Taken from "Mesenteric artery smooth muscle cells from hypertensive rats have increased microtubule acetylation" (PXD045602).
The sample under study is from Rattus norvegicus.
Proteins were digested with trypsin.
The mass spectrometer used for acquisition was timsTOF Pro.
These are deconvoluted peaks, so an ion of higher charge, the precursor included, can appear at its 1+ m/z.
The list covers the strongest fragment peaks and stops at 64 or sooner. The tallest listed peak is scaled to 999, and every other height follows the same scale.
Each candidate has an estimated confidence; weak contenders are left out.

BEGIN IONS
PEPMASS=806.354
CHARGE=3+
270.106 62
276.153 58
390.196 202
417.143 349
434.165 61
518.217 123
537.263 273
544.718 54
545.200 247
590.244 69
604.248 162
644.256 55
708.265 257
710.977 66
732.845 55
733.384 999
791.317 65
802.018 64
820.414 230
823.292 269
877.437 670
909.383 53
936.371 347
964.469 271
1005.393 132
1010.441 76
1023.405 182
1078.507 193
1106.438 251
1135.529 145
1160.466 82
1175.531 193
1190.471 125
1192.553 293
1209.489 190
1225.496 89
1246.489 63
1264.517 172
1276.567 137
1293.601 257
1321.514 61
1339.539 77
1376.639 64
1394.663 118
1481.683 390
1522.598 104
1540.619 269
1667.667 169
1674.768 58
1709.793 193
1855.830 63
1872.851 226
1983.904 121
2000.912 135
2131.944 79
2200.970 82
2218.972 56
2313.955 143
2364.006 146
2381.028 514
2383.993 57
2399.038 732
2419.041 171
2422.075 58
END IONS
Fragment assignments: 276.153 [y(2)], 390.196 [y(3)], 537.263 [y(4)], 733.384 [y(6)], 820.414 [y(7)], 877.437 [y(8)], 964.469 [y(9)], 1078.507 [y(10)], 1135.529 [y(11)], 1192.553 [y(12)], 1293.601 [y(13)], 1481.683 [y(15)], 1709.793 [y(17)], 1872.851 [y(18)], 2000.912 [y(19)], 2131.944 [y(20)], 417.143 [b(4)], 545.200 [b(5)], 708.265 [b(6)], 823.292 [b(7)], 936.371 [b(8)], 1023.405 [b(9)], 1225.496 [b(11)], 1339.539 [b(13)], 1540.619 [b(15)], 1175.531 [y(12)-NH3], 1276.567 [y(13)-NH3], 1376.639 [y(14)-H2O], 1855.830 [y(18)-NH3], 1005.393 [b(9)-H2O], 1106.438 [b(10)-H2O], 1264.517 [b(12)-H2O], 1522.598 [b(15)-H2O]
Hits:
1) [Formyl]-GEAMQYDLSTTGGNSGSPVFNEK (about even)
Observed mass: 2416.040 Da